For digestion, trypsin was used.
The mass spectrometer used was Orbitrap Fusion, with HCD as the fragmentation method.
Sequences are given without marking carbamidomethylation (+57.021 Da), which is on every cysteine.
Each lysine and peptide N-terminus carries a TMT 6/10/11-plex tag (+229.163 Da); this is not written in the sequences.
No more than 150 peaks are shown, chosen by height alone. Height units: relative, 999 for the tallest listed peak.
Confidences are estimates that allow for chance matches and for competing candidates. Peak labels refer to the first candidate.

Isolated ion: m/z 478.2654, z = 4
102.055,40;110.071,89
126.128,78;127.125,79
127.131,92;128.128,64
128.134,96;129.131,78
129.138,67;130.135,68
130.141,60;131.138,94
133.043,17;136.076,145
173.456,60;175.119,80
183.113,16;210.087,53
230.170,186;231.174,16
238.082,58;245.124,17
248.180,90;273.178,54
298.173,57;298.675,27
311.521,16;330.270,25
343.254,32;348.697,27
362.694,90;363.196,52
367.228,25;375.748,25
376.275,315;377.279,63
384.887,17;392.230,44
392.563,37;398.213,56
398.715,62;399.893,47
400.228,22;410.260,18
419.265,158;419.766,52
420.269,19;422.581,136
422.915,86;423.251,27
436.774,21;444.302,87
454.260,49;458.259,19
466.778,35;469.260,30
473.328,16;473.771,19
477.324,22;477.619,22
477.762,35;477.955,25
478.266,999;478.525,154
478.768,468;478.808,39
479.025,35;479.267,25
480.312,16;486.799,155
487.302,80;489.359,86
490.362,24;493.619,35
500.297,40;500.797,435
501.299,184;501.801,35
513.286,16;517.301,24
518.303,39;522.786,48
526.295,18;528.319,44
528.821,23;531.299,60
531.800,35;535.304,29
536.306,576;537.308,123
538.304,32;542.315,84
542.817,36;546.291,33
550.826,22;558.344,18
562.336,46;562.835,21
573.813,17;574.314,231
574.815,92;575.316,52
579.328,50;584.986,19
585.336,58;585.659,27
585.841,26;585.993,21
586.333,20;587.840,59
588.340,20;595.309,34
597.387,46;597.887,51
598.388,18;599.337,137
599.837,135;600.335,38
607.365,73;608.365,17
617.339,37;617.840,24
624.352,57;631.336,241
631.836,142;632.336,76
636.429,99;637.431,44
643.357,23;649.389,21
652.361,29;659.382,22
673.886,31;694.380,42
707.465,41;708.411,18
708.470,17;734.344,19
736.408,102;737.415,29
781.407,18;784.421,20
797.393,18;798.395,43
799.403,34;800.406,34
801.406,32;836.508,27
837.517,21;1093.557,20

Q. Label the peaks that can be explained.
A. [(126.13, "tag reporter"), (127.13, "tag reporter"), (127.13, "tag reporter"), (128.13, "tag reporter"), (128.13, "tag reporter"), (129.13, "tag reporter"), (129.14, "tag reporter"), (130.14, "tag reporter"), (130.14, "tag reporter"), (131.14, "tag reporter"), (133.04, "immonium C(cam)"), (136.08, "immonium Y"), (230.17, "tag ion"), (231.17, "tag ion isotope"), (375.75, "b_2^2+"), (376.28, "y_1"), (377.28, "y_1 isotope"), (410.26, "b_3-18^2+"), (419.27, "b_3^2+"), (419.77, "b_3^2+ isotope"), (420.27, "b_3^2+ 2nd isotope"), (478.27, "precursor^4+"), (500.80, "b_4^2+"), (501.30, "b_4^2+ isotope"), (501.80, "b_4^2+ 2nd isotope"), (536.31, "y_2"), (537.31, "y_2 isotope"), (574.31, "b_5^2+"), (574.82, "b_5^2+ isotope"), (575.32, "b_5^2+ 2nd isotope"), (631.34, "b_6^2+"), (631.84, "b_6^2+ isotope"), (632.34, "b_6^2+ 2nd isotope"), (649.39, "y_3")]

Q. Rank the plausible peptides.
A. KYSYM[+15.9949]NICK
Assignment confidence: good

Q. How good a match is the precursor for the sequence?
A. theoretical_mz=478.2675; error=-4.5 ppm.